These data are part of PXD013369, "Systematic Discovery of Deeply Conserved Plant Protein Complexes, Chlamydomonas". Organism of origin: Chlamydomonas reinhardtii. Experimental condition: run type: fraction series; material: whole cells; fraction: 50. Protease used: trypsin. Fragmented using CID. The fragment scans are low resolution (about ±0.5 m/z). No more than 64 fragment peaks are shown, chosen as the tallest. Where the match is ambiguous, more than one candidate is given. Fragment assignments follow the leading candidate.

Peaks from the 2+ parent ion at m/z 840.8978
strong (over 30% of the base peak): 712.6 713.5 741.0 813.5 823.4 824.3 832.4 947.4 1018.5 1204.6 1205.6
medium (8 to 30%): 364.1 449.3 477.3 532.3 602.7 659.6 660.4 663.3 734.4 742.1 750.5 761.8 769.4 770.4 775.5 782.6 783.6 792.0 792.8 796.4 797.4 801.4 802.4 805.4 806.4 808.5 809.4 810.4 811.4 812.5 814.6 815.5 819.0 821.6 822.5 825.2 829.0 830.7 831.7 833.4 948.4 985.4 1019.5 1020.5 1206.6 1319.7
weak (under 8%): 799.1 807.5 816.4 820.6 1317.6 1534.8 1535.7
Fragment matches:
y5 532.3
y7 +NE 775.5
y8 +G 832.4
y9 +D 947.4
y10 +A 1018.5
y11 +W 1204.6
y11++ 602.7
y12++ +I 659.6
y13++ +Y 741.0
y14++ +E 805.4
b3 +AEY 364.1
b4 +I 477.3
b5 +W 663.3
b6 +A 734.4
b14 1534.8
a4 449.3
precursor-H2O++ 831.7
y8 iso1 833.4
y9 iso1 948.4
y10 iso1 1019.5
y11 iso1 1205.6
b14 iso1 1535.7
First choice: AEYIWADGNEGKAEK
Estimated probability: 0.99
Mods: none
Molecular formula: C74H109N19O26
Mass error: +1.1 ppm
Matched intensity: 42%